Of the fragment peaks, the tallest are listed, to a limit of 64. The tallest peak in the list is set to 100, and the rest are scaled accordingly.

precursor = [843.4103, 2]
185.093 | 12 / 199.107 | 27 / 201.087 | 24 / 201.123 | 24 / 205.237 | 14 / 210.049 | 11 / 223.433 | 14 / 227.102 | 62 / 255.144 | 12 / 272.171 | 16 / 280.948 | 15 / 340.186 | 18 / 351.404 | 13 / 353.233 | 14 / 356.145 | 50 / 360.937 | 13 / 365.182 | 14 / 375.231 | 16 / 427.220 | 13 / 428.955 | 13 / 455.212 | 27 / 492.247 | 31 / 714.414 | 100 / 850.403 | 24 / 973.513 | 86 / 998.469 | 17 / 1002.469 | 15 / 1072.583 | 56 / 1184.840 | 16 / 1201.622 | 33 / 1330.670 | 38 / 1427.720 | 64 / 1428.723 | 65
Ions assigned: 375.231 [y3 +LSR] | 714.414 [y6 +PEL] | 973.513 [y8 +MQ] | 1072.583 [y9 +V] | 1201.622 [y10 +E] | 1330.670 [y11 +E] | 1427.720 [y12 +P] | 185.093 [int. SP] | 199.107 [int. PE-CO] | 201.123 [int. LS] | 227.102 [int. PE] | 340.186 [int. PEL] | 356.145 [int. PEE] | 455.212 [int. PEEV] | 1428.723 [y12 iso1]
Likeliest peptide: NGSPEEVMQPELLSR 99%
Modifications: none; Formula: C70H116N20O26S; Theoretical neutral mass: 1684.8090 Da; Protein match: Iron compound ABC transporter, ATP-binding protein (CT0943, Q8KDV1); Organism: Chlorobaculum tepidum; Measured neutral mass: 1684.806 Da

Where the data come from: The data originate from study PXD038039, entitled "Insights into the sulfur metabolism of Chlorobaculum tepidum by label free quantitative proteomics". The sample was taken from Chlorobaculum tepidum TLS. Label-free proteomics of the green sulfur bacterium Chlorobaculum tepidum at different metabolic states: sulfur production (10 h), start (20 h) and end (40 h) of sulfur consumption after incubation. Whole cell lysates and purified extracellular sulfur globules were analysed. Sample conditions: material: whole cell lysate; time: 20 hours post incubation. The protein sample was treated with trypsin for digestion. These are HCD spectra.